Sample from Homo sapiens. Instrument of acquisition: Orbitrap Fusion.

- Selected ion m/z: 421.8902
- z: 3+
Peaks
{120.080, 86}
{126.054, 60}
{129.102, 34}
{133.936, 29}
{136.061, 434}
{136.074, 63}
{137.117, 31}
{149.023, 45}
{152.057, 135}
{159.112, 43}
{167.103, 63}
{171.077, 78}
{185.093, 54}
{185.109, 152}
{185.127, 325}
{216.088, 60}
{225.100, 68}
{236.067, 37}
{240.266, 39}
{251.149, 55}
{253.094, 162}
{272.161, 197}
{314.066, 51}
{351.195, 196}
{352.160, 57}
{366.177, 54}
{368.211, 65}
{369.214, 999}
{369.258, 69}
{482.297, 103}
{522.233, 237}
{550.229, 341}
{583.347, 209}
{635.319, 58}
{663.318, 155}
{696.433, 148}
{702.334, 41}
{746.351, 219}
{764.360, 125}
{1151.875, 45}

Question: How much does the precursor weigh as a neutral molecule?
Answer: Multiplying (m/z − 1.00728) by 3 gives a neutral mass of 1262.649 Da.

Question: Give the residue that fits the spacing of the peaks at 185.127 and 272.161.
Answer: That is a gap of 87.034, so it matches serine (S) (residue mass 87.032).

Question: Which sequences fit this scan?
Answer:
1. ESVDHLTIPSR(+10) 0.99

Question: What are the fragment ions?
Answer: 185.093 (internal-PS) | 185.109 (y3++) | 185.127 (y1) | 225.100 (internal-DH-CO) | 251.149 (internal-HL) | 253.094 (internal-DH) | 272.161 (y2) | 352.160 (internal-VDH) | 366.177 (internal-DHL) | 369.214 (y3) | 482.297 (y4) | 550.229 (b5-H2O) | 583.347 (y5) | 663.318 (b6-H2O) | 696.433 (y6) | 764.360 (b7-H2O)

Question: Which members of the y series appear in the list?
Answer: y1, y2, y3, y4, y5 and y6.

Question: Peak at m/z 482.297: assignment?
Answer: mz=482.297; ion=y4; description=the last 4 residues (IPSR), charge 1+

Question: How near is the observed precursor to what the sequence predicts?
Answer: From the calculated m/z, 421.8904, an error of -0.5 ppm follows.

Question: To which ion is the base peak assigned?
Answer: The ion at m/z 369.214 is y3, corresponding to the last 3 residues (PSR), charge 1+.